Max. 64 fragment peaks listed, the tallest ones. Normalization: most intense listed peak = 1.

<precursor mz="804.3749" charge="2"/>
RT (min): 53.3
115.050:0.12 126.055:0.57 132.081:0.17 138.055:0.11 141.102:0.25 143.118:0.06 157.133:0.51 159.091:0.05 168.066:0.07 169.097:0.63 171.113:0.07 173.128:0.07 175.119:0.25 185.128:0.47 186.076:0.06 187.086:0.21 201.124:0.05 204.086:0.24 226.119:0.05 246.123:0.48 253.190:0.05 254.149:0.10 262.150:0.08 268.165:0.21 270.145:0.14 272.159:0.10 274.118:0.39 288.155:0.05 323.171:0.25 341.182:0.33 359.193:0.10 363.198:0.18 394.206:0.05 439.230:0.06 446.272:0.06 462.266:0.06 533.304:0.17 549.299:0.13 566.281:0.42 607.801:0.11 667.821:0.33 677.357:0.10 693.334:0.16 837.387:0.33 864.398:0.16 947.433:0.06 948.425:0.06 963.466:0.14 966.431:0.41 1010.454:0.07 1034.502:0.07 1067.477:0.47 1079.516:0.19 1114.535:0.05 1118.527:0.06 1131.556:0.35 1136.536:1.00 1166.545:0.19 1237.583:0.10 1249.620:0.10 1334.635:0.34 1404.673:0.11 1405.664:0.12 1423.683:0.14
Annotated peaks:
mz,ion
175.119,y1
446.272,y4
533.304,y5
693.334,y6
1010.454,y7
1067.477,y8
1166.545,y9
1237.583,y10
1334.635,y11
667.821,y11++
274.118,b2
246.123,a2
254.149,internal SAL-H2O
268.165,internal PAV
272.159,internal SAL
359.193,internal SSAL
159.091,imm. W
ID: SWPAVGN(+203.08)C(+57.02)SSALR
Probability correct: 90%
Elemental formula: C67H106N20O24S
Calculated monoisotopic mass: 1606.7410 Da
Error: -3.5 ppm
Bond coverage: 9 of 12
Observed mass: 1606.735 Da
Order taken from the database: S1-W2, S10-L12

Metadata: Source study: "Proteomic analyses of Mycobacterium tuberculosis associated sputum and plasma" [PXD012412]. The study covers Mycobacterium tuberculosis and Homo sapiens. Sample conditions: extract: FASP tryptic digest. The sample was digested using trypsin. MS2 spectra: HCD, acquired on Q Exactive.